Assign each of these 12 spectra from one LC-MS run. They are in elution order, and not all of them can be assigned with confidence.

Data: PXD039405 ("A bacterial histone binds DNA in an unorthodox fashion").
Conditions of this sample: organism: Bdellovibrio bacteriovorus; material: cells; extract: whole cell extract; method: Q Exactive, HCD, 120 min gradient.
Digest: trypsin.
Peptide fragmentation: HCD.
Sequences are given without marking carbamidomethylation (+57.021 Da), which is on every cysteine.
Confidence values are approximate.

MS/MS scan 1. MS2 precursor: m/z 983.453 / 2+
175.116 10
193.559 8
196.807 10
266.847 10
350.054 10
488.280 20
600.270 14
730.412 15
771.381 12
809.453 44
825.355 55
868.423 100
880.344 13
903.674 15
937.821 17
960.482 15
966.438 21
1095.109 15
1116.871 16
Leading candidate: not identified
Observed mass: 1964.891 Da

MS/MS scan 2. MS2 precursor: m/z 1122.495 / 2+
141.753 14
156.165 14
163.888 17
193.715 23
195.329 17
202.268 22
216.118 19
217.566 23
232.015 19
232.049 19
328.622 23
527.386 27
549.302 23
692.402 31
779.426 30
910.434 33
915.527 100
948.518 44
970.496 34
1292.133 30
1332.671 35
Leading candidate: no reliable match
Observed mass: 2242.975 Da

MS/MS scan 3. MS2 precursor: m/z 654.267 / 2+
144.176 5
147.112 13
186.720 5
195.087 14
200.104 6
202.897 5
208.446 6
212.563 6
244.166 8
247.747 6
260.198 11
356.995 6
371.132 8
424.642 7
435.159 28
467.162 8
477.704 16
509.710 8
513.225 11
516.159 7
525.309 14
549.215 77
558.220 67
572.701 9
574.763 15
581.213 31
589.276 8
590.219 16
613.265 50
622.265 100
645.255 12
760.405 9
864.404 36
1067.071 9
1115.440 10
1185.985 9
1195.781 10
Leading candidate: unassigned
Observed mass: 1306.519 Da

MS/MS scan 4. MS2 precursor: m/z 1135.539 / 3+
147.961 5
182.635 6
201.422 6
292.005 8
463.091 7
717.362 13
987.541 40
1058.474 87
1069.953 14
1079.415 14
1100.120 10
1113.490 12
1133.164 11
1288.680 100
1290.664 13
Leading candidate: no reliable match
Observed mass: 3403.595 Da

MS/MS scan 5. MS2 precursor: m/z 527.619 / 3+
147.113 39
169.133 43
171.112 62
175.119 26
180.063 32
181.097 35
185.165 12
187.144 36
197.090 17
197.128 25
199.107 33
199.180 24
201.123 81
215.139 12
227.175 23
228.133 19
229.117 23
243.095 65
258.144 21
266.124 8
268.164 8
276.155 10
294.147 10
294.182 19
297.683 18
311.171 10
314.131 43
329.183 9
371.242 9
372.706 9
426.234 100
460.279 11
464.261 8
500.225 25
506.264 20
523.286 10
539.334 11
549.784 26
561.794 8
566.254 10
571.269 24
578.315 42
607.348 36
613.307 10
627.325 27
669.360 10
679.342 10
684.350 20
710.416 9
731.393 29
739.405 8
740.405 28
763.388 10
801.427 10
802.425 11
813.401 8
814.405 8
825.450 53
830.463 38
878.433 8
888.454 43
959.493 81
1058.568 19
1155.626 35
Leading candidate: PTINPVASGHFALEK
Conf.: fairly confident
Chemical formula: C72H113N19O21; Calculated monoisotopic mass: 1579.8358 Da; Observed mass: 1579.835 Da
Fragment matches: 426.234 [b4], 959.493 [y9], 171.112 [a2], 169.133 [int(PV-CO)], 888.454 [y8], 578.315 [y11^2+], 147.113 [y1], 187.144 [int(TI-CO)], 607.348 [y5], 1155.626 [y11], 181.097 [b2-H2O], 199.107 [b2], 197.128 [int(PV)], 258.144 [y2-H2O], 506.264 [b5-NH3], 1058.568 [y10], 228.133 [int(IN)], 294.182 [b3-H2O], 215.139 [int(TI)], 460.279 [y4], 276.155 [y2], 763.388 [b8-NH3], 311.171 [int(NPV)], 801.427 [y7], 523.286 [b5], 372.706 [y6^2+], 329.183 [int(TIN)], 268.164 [int(PVA)]

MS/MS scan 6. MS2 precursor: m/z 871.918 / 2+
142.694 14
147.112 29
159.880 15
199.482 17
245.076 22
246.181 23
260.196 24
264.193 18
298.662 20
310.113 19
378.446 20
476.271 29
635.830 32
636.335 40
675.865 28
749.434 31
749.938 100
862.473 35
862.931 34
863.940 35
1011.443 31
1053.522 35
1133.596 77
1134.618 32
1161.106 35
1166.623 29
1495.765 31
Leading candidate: unidentified
Observed mass: 1741.821 Da

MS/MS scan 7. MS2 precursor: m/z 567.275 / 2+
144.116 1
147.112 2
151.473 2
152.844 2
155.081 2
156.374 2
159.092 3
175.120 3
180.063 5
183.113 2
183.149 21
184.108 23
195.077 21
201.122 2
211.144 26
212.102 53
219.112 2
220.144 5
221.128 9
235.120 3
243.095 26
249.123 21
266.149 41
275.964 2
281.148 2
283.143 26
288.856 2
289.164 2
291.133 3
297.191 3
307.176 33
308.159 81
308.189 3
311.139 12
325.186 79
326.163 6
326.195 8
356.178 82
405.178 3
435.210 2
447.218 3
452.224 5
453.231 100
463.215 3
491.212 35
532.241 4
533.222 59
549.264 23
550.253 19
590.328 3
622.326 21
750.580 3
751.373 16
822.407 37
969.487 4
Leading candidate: none found
Observed mass: 1132.535 Da

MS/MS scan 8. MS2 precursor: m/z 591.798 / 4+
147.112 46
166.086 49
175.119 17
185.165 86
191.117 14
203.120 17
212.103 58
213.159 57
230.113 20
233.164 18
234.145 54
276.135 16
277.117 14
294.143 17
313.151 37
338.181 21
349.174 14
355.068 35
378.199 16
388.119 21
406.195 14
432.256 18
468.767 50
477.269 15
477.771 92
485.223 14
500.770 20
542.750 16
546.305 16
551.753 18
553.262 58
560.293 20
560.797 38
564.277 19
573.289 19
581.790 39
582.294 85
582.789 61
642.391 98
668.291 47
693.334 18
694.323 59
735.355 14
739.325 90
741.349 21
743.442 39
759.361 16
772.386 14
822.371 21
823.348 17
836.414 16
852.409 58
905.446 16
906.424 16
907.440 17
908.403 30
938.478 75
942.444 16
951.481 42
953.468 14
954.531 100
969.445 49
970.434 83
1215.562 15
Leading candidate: no confident match
Observed mass: 2363.163 Da

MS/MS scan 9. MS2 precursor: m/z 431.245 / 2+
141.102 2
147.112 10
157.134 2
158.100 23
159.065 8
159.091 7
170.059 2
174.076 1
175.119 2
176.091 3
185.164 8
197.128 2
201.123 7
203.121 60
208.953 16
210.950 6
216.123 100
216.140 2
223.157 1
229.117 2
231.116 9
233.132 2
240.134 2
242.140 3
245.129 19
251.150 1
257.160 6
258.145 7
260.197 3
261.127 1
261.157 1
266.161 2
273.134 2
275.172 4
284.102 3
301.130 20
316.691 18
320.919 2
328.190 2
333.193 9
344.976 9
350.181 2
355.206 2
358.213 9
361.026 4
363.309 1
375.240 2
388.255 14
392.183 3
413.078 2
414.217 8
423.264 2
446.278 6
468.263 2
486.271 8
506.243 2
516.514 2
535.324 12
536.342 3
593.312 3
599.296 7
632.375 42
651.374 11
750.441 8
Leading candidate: (-17.03)-QKYAQIK
Conf.: tentative
Observed mass: 860.475 Da
Fragment matches: 388.255 [y3], 147.112 [y1], 260.197 [y2], 240.134 [b2]

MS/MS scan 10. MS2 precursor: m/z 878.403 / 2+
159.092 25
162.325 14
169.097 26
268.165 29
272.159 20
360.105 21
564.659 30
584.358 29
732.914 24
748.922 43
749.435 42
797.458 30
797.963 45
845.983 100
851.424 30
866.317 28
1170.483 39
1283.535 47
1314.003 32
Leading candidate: unidentified
Observed mass: 1754.791 Da

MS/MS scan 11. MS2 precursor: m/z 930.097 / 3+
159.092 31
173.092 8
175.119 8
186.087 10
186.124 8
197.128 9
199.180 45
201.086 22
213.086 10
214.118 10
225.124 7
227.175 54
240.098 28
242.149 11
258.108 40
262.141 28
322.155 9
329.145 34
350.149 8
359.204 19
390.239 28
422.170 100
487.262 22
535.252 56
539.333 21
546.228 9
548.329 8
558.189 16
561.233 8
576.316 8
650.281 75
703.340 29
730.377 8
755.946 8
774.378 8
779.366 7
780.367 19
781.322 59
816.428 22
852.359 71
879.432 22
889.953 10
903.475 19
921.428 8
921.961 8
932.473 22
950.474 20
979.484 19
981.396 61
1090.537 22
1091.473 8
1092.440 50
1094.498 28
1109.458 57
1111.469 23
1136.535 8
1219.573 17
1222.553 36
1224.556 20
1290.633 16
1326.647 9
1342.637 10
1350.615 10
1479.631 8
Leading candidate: not identified
Observed mass: 2787.269 Da

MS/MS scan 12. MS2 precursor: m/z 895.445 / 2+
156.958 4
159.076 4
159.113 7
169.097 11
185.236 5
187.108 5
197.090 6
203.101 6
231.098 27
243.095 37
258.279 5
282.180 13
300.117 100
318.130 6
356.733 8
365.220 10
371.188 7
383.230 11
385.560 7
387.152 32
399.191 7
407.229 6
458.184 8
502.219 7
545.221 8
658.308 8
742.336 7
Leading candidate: no confident match
Observed mass: 1788.875 Da